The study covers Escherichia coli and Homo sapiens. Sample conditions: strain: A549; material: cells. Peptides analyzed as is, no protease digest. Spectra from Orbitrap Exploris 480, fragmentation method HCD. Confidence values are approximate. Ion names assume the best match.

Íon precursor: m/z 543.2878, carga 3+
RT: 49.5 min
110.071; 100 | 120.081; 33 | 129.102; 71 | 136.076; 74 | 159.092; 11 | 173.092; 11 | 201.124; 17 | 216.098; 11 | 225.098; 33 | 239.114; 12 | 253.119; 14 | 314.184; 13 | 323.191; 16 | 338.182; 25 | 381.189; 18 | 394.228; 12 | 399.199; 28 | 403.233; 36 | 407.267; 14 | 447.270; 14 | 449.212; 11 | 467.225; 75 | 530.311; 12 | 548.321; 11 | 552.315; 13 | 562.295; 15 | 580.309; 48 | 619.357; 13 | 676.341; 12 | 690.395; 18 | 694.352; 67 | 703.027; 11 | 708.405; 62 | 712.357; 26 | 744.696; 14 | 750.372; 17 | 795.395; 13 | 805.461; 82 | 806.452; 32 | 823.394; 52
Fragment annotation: 110.071 = Imm-H, 173.092 = TA internal, 201.124 = SI internal, 225.098 = b2+, 239.114 = HT internal, 338.182 = b3+, 381.189 = y4-H2O+, 394.228 = y8-H2O++, 399.199 = y4+, 403.233 = y8++, 407.267 = PPLV internal, 447.270 = PLVH internal, 449.212 = b4-H2O+, 467.225 = b4+, 548.321 = PLVHT internal, 552.315 = a5+, 562.295 = b5-H2O+, 580.309 = b5+, 619.357 = PLVHTA internal, 676.341 = b6-H2O+, 690.395 = y7-H2O+, 694.352 = b6+, 708.405 = y7+, 795.395 = a7+, 805.461 = y8+, 823.394 = b7+
Putative peptide: HSIELNEPPLVHTAA (confident, 99%)
Elemental formula: C72H114N20O23; Precursor error: +3.1 ppm; Backbone bonds with an ion: 8 of 14; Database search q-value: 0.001; Species: Homo sapiens; Measured neutral mass: 1626.842 Da; Residues the ladder does not order: H1-S2, P9-V11, H12-A15